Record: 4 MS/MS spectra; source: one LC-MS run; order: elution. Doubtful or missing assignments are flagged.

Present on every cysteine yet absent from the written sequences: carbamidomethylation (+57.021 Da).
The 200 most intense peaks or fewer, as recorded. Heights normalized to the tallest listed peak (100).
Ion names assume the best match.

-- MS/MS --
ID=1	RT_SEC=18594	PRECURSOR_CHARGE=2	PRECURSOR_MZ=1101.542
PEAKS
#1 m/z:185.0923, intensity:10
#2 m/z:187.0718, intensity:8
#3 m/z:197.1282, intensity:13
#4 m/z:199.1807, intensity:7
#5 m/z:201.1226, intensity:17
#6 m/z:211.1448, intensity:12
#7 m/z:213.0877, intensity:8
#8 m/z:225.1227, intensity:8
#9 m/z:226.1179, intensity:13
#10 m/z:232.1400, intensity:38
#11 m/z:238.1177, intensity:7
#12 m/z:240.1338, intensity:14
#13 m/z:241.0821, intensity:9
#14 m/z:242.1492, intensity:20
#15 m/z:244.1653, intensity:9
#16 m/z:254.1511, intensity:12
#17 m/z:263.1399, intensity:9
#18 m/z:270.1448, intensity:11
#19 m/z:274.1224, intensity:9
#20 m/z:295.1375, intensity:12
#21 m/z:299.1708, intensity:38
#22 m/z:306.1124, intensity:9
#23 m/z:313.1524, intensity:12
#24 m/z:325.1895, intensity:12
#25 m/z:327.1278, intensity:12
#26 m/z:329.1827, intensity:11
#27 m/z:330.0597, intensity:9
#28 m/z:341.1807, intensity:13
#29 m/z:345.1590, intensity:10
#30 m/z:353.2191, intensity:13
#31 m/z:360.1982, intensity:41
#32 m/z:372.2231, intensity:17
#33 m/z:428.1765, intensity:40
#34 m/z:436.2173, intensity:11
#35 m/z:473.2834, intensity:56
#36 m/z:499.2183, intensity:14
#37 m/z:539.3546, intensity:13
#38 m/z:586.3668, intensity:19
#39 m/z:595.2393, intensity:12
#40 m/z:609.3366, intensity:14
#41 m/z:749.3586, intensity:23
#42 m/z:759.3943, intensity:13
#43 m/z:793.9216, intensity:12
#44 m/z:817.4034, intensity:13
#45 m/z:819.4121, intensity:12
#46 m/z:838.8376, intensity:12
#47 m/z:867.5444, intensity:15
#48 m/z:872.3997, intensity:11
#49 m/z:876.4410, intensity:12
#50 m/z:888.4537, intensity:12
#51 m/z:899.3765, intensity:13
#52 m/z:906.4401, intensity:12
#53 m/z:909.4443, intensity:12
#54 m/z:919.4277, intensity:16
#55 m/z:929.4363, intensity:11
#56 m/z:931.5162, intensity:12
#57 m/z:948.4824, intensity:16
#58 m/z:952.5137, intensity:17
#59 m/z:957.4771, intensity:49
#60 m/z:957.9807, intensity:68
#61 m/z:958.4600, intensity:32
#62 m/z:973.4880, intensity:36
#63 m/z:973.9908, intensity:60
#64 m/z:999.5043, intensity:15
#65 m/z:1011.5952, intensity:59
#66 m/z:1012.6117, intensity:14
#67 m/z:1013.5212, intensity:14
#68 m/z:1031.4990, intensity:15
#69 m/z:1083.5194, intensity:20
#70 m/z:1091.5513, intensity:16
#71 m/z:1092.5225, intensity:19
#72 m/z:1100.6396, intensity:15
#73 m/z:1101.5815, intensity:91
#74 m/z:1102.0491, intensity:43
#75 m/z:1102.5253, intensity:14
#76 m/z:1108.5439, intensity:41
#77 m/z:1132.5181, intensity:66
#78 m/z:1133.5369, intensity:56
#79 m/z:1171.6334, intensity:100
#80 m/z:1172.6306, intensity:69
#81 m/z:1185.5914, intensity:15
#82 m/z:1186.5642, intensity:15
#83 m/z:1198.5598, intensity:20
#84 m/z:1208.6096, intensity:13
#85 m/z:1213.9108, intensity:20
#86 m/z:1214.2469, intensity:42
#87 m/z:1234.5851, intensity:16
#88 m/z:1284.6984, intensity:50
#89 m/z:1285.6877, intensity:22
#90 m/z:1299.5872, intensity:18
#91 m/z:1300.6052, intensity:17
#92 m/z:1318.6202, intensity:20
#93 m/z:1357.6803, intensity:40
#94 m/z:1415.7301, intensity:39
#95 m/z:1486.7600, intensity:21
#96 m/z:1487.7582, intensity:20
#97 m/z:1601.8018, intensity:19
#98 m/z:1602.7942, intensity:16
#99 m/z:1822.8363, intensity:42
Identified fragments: 232.1400: y2, 360.1982: y3, 473.2834: y4, 586.3668: y5, 867.5444: y8, 1011.5952: y10, 1171.6334: y11, 1284.6984: y12, 1415.7301: y13, 1486.7600: y14, 1601.8018: y15, 909.4443: y17 2+, 957.9807: y18 2+, 270.1448: b3-H2O, 1092.5225: p-H2O 2+, 299.1708: int(IQG), 1172.6306: y11 isotope, 1487.7582: y14 isotope, 1602.7942: y15 isotope
ID: SSLPSQ(deam)DAMLCSGPLAIIQGR
Estimated probability: 0.50
Other contenders: SSLPSQDAMLCSGPLAIIQGR selected as M+1, probability 0.50
Protein match: Protein HIRA (HIRA, P54198)
Species: Homo sapiens

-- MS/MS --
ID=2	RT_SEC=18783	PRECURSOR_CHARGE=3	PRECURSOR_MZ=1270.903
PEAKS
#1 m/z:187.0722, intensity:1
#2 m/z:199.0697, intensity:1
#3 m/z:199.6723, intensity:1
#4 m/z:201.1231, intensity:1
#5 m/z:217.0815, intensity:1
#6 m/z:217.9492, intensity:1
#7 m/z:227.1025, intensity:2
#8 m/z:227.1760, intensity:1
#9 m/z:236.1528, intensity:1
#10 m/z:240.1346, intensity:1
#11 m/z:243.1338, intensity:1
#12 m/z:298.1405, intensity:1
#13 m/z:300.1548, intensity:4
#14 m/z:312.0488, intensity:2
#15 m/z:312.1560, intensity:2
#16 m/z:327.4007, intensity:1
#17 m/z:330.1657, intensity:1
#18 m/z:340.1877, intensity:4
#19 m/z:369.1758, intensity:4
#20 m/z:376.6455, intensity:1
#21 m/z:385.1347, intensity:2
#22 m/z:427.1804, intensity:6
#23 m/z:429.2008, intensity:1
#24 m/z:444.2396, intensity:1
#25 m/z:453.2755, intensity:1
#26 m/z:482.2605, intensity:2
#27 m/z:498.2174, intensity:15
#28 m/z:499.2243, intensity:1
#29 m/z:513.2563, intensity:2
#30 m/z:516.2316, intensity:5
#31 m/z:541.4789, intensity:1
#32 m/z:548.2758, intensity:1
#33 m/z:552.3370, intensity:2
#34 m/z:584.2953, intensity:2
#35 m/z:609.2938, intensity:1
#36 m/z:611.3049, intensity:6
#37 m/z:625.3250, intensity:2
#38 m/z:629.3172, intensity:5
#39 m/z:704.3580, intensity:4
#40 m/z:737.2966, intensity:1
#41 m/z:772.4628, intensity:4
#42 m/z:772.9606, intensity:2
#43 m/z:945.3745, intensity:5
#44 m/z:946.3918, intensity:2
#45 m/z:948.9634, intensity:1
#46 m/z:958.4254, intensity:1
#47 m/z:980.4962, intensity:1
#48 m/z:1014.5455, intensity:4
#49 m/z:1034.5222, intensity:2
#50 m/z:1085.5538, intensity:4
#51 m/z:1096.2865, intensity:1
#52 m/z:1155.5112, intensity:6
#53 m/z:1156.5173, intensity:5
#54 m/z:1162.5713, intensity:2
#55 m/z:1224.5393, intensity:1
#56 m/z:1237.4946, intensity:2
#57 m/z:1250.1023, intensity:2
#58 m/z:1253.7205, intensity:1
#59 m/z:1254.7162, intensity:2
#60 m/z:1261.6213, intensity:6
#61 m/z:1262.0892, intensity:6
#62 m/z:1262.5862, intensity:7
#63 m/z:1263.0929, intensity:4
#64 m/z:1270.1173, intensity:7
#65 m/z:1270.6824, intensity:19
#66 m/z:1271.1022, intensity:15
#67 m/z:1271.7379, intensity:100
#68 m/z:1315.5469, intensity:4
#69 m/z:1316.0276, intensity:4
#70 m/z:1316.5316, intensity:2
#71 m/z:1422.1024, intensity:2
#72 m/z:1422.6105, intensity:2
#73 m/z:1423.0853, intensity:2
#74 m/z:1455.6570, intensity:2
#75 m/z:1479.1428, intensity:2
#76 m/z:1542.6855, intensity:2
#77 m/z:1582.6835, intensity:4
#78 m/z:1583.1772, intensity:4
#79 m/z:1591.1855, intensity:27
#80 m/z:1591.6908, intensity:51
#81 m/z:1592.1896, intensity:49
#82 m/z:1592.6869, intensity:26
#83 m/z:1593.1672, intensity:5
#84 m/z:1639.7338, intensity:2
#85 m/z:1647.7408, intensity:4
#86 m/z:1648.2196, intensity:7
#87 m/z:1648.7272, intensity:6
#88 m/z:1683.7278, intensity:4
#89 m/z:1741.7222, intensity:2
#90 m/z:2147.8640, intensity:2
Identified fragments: 625.3250: y5, 945.3745: y7, 1155.5112: y9, 1315.5469: y10, 2147.8640: y18, 1542.6855: y26 2+, 1591.1855: y27 2+, 1647.7408: y28 2+, 217.0815: b2, 330.1657: b3, 516.2316: b5, 629.3172: b6, 1593.1672: b28 2+, 1582.6835: y27-NH3 2+, 199.0697: b2-H2O, 312.1560: b3-H2O, 427.1804: b4-H2O, 498.2174: b5-H2O, 611.3049: b6-H2O, 187.0722: int(DA), 201.1231: int(SI), 227.1025: int(PE), 227.1760: int(IL), 243.1338: int(EI), 300.1548: int(IDA), 340.1877: int(LPE), 552.3370: int(PEILV), 499.2243: b5-H2O isotope, 1156.5173: y9 isotope, 1583.1772: y27-NH3 2+ isotope, 1591.6908: y27 2+ isotope, 1592.1896: y27 2+ 2nd isotope, 1592.6869: y27 2+ 3rd isotope
ID: ESIDALPEILVTEDHGAVGQEMCCPICCSEYVK selected as M+1
Estimated probability: 0.90
Other contenders: none close
Chemical formula: C159H253N41O57S5
Intensity explained: 49%
Protein match: E3 ubiquitin-protein ligase Praja-1 (PJA1, Q8NG27)
Species: Homo sapiens

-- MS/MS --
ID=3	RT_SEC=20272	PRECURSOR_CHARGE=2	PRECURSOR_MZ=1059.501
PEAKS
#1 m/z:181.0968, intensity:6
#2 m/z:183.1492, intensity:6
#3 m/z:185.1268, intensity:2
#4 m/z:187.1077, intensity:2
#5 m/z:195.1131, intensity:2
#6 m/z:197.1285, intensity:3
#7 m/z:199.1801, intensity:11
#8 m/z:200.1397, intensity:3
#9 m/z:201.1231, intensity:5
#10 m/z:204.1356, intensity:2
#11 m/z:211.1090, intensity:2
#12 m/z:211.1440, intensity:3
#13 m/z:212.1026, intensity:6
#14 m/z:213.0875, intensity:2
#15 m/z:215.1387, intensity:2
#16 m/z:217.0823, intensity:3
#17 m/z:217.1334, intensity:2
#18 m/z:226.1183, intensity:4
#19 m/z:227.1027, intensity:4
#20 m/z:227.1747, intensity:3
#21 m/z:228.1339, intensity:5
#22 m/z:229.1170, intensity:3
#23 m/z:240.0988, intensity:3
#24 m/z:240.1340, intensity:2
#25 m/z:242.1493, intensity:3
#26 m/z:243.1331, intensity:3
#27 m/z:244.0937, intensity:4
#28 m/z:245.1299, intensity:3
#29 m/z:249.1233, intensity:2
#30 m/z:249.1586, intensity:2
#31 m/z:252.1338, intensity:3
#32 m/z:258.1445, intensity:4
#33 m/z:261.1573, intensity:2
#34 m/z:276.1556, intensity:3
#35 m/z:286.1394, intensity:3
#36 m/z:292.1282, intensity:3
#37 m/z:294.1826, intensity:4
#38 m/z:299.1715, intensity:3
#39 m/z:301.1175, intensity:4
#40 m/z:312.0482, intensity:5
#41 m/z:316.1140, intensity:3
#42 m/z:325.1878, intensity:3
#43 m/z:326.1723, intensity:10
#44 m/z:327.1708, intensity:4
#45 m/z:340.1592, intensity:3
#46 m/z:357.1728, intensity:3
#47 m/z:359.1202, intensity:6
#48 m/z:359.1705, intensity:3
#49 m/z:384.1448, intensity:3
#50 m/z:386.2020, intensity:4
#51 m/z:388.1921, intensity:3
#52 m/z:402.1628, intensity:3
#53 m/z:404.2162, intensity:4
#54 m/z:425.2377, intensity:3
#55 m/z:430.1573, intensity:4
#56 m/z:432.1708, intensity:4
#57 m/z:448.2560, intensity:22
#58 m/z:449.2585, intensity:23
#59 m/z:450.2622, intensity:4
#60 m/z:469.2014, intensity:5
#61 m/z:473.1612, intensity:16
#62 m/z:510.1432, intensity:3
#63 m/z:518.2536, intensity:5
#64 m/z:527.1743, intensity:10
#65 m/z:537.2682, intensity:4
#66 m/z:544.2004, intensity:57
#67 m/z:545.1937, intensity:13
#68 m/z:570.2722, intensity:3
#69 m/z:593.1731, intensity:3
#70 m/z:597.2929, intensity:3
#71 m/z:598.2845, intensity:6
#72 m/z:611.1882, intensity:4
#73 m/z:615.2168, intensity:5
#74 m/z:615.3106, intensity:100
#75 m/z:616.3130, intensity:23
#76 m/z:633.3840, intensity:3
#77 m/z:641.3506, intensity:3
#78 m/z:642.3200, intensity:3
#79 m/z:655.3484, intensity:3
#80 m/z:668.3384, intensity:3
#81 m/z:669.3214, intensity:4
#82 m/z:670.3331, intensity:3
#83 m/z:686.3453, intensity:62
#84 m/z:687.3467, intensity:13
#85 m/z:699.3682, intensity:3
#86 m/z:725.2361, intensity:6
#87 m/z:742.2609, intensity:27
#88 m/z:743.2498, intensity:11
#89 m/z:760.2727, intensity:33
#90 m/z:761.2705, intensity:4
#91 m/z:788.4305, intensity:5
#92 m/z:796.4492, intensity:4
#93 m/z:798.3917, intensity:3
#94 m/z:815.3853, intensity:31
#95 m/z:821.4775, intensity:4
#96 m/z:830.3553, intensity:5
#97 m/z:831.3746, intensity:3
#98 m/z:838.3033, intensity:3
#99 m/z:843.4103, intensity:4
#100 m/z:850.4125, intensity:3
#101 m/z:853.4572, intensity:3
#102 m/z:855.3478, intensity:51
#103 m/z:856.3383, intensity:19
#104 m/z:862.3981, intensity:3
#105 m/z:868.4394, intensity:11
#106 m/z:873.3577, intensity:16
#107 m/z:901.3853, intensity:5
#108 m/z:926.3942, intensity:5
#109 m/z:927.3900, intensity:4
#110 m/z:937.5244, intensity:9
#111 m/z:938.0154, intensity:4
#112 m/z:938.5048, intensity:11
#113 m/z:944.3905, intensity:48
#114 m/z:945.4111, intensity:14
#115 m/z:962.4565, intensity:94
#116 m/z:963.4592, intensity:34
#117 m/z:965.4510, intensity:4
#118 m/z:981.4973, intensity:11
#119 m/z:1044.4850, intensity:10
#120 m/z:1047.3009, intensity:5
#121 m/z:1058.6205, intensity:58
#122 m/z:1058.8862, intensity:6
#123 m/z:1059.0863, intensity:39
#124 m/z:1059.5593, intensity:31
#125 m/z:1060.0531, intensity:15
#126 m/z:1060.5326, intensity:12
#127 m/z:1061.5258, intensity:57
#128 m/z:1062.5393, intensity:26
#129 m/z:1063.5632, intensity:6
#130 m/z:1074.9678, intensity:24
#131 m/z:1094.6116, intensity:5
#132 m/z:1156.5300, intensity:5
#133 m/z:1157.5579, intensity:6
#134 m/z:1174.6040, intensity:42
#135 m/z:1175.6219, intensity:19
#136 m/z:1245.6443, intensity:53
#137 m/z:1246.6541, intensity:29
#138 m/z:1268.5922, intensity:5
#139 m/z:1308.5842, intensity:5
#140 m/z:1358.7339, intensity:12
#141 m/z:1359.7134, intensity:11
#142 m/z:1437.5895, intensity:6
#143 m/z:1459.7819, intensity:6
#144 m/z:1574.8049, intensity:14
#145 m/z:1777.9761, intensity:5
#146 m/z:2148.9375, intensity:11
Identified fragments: 276.1556: y2, 404.2162: y3, 518.2536: y4, 615.3106: y5, 686.3453: y6, 815.3853: y7, 962.4565: y8, 1061.5258: y9, 1174.6040: y10, 1245.6443: y11, 1358.7339: y12, 1459.7819: y13, 1574.8049: y14, 244.0937: b2, 359.1202: b3, 473.1612: b4, 544.2004: b5, 760.2727: b7, 873.3577: b8, 944.3905: b9, 1156.5300: b11, 258.1445: y2-H2O, 386.2020: y3-H2O, 597.2929: y5-H2O, 598.2845: y5-NH3, 668.3384: y6-H2O, 669.3214: y6-NH3, 1044.4850: y9-NH3, 527.1743: b5-NH3, 742.2609: b7-H2O, 743.2498: b7-NH3, 855.3478: b8-H2O, 856.3383: b8-NH3, 926.3942: b9-H2O, 185.1268: int(LA), 197.1285: int(TL-H2O), 212.1026: int(PN), 215.1387: int(TL), 217.0823: int(DT), 340.1592: int(PNQ), 402.1628: int(NADT), 430.1573: int(EDNA), 469.2014: int(PNQE), 616.3130: y5 isotope, 687.3467: y6 isotope, 761.2705: b7 isotope, 927.3900: b9-H2O isotope, 963.4592: y8 isotope, 1246.6541: y11 isotope
ID: (carb)-AEDNADTLALVFEAPNQEK
Estimated probability: 0.99
Other contenders: none close
Chemical formula: C90H140N24O35
Intensity explained: 59%
Protein match: Proliferating cell nuclear antigen (PCNA, P12004)
Species: Homo sapiens

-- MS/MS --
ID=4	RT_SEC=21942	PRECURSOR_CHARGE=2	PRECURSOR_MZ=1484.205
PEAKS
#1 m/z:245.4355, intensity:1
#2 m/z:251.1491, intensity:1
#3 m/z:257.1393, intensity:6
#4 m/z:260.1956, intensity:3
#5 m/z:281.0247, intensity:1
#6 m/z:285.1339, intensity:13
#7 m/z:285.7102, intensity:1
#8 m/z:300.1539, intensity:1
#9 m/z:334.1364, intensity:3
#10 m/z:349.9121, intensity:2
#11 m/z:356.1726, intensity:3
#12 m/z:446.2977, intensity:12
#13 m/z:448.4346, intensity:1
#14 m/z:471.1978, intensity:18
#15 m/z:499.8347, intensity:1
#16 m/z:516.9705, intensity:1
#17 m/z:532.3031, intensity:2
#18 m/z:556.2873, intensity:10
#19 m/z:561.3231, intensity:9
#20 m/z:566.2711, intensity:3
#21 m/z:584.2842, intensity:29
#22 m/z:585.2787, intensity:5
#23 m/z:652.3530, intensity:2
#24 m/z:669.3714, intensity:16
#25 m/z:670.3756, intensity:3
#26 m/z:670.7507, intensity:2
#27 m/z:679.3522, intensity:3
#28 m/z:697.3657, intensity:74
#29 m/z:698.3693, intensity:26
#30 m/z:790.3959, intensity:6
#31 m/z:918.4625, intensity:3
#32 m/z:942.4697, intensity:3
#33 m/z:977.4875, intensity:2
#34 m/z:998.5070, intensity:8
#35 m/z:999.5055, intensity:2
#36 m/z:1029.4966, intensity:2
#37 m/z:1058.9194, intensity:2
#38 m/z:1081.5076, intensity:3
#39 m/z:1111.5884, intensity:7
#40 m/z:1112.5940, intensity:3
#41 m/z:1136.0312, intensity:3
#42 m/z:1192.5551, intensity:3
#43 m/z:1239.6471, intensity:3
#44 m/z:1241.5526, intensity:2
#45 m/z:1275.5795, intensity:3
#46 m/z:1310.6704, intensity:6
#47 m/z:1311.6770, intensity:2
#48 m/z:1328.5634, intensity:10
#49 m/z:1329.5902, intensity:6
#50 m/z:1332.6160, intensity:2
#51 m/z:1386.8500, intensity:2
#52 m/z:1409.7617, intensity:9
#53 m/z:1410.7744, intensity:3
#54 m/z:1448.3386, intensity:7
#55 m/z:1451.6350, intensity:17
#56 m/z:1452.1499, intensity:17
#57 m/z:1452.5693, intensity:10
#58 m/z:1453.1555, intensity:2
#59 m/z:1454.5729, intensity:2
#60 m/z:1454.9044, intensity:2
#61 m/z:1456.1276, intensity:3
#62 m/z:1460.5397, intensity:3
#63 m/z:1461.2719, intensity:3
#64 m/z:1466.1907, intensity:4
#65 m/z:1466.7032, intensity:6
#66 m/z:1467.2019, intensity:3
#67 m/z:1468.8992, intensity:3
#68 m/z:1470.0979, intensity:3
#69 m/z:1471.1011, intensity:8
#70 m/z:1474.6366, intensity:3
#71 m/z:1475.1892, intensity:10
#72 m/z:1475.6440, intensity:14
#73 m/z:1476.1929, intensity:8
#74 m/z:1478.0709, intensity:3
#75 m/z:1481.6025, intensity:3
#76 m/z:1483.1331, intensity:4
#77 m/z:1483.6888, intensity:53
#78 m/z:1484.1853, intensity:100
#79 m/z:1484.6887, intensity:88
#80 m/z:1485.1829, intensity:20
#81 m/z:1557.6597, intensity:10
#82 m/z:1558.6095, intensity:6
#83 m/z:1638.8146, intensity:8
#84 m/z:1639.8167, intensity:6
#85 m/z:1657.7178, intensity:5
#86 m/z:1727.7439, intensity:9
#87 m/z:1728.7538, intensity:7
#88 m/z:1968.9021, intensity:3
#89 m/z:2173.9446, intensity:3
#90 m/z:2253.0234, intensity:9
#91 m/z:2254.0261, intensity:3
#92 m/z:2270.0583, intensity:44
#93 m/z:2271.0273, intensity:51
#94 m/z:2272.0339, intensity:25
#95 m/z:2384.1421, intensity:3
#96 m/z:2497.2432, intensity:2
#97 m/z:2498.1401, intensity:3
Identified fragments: 260.1956: y2, 446.2977: y4, 561.3231: y5, 790.3959: y7, 918.4625: y8, 1081.5076: y9, 1241.5526: y10, 1328.5634: y11, 1557.6597: y13, 1727.7439: y15, 1968.9021: y17, 2270.0583: y20, 285.1339: b2, 356.1726: b3, 471.1978: b4, 584.2842: b5, 697.3657: b6, 998.5070: b9, 1111.5884: b10, 1239.6471: b11, 1310.6704: b12, 1409.7617: b13, 1638.8146: b15, 2253.0234: y20-NH3, 1332.6160: y24-H2O 2+, 566.2711: b5-H2O, 679.3522: b6-H2O, 257.1393: a2, 556.2873: a5, 669.3714: a6, 1475.1892: p-NH3 2+, 300.1539: int(ADL), 334.1364: int(FAD), 670.3756: a6 isotope, 698.3693: b6 isotope, 999.5055: b9 isotope, 1112.5940: b10 isotope, 1311.6770: b12 isotope, 1410.7744: b13 isotope, 1639.8167: b15 isotope, 1728.7538: y15 isotope, 2254.0261: y20-NH3 isotope
ID: HFADLLPGFLQAVNDSCYQNDDSVLK selected as M+1
Estimated probability: 0.90
Other contenders: none close
Chemical formula: C131H196N34O43S
Intensity explained: 43%
Protein match: Importin-5 (IPO5, O00410)
Species: Homo sapiens

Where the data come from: The material is from Homo sapiens. Sample details: material: cell lysate tryptic digest; method: 1D RP UHPLC-MS/MS, 480 min gradient. The protease here was trypsin. The fragmentation method was HCD.